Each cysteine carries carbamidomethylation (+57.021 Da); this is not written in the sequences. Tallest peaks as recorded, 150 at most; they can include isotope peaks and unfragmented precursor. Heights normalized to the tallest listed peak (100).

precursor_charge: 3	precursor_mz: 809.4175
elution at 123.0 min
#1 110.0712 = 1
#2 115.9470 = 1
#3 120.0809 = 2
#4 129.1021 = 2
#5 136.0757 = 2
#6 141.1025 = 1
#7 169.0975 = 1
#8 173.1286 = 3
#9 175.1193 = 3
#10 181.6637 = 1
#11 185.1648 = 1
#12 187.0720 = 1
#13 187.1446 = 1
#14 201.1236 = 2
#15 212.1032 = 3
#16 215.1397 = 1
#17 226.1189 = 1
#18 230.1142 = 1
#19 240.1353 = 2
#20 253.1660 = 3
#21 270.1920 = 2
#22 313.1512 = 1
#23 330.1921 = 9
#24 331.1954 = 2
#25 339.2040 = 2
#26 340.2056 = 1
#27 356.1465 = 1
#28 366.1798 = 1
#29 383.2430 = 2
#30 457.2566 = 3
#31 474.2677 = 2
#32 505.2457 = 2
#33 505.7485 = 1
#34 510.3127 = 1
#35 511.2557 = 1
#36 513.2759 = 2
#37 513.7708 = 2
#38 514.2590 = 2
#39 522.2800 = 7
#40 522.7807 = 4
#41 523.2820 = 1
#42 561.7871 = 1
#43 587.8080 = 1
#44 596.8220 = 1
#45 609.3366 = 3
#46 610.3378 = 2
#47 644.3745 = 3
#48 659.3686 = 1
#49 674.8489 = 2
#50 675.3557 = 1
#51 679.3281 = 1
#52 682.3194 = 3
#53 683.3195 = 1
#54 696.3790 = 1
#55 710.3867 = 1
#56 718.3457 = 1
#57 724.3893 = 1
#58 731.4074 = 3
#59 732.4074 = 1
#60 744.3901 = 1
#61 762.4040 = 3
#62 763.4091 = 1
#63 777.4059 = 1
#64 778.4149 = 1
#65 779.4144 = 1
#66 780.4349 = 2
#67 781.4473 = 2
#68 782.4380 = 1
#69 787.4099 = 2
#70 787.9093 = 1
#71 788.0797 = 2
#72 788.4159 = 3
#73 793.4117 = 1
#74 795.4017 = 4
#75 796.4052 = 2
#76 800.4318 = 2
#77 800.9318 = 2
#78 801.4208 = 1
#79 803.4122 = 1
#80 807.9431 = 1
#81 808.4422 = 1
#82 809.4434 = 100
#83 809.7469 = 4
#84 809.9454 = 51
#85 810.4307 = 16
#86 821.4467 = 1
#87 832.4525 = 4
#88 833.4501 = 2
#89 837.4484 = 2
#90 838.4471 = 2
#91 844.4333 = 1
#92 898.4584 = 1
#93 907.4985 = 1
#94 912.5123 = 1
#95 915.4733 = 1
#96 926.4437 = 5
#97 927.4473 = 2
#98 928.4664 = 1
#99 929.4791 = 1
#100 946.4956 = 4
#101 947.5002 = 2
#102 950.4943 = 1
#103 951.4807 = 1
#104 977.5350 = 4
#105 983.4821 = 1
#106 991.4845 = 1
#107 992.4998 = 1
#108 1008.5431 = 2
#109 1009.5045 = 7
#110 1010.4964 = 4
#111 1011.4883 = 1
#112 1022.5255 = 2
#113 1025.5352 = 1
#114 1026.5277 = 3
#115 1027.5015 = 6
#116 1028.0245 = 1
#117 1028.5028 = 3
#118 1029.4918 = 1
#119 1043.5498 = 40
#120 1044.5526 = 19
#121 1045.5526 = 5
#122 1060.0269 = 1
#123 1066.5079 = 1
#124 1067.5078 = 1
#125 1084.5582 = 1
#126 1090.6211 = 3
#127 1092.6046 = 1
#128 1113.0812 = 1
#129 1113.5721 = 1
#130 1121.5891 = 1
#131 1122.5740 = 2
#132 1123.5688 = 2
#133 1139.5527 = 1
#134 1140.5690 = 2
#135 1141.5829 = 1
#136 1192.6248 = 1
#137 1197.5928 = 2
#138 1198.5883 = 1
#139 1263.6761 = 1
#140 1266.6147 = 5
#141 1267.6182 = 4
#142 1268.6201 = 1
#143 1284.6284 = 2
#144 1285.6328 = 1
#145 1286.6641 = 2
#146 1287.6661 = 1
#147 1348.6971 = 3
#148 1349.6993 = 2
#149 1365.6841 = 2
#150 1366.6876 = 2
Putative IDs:
- TVEGSHALMTIGSVPNTSGLGLER [very high, 99%]
PTMs: none
Intensity explained: 36%
Source protein: NAD(P)H dehydrogenase (quinone) (lpdA, P9WHH7)
Protein positions: 265-288
Measured neutral mass: 2425.231 Da
Residues whose order the peaks leave open: T1-V2, E3-A7, G19-L20, G21-E23
Peak identities:
imm H 110.0712
a2 173.1286
y1 175.1193
int. EG 187.0720
int. TI-CO 187.1446
b2 201.1236
int. PN 212.1032
int. TI 215.1397
int. PNT 313.1512
y4 474.2677
b10-H2O^2 505.2457
b10-H2O^2 isotope 505.7485
y10-H2O^2 513.2759
y10-NH3^2 513.7708
y10^2 522.2800
y10^2 isotope 522.7807
y10^2 2nd isotope 523.2820
b11-H2O^2 561.7871
y6 644.3745
b7 682.3194
b7 isotope 683.3195
y7 731.4074
y7 isotope 732.4074
b8 795.4017
b8 isotope 796.4052
p-H2O^3 803.4122
y8 832.4525
y8 isotope 833.4501
b9 926.4437
b9 isotope 927.4473
y9 946.4956
y9 isotope 947.5002
y10-H2O 1025.5352
y10-NH3 1026.5277
b10 1027.5015
b10 isotope 1028.5028
y10 1043.5498
y10 isotope 1044.5526
y10 2nd isotope 1045.5526
b11-H2O 1122.5740
b11-H2O isotope 1123.5688
b11 1140.5690
b12 1197.5928
b12 isotope 1198.5883
b13-H2O 1266.6147
b13-H2O isotope 1267.6182
b13-H2O 2nd isotope 1268.6201
b13 1284.6284
b13 isotope 1285.6328
y13 1286.6641
y13 isotope 1287.6661
b14-H2O 1365.6841
b14-H2O isotope 1366.6876
Likely interfering peptide: LRPQLGDLDTIGYR [z=2] - b2 270.1920, y5 609.3366, b7 780.4349, y7 837.4484, b9 1008.5431

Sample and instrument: Species sampled: Mycobacterium tuberculosis H37Rv. enzyme=trypsin. What were the spectra measured on? Orbitrap Eclipse.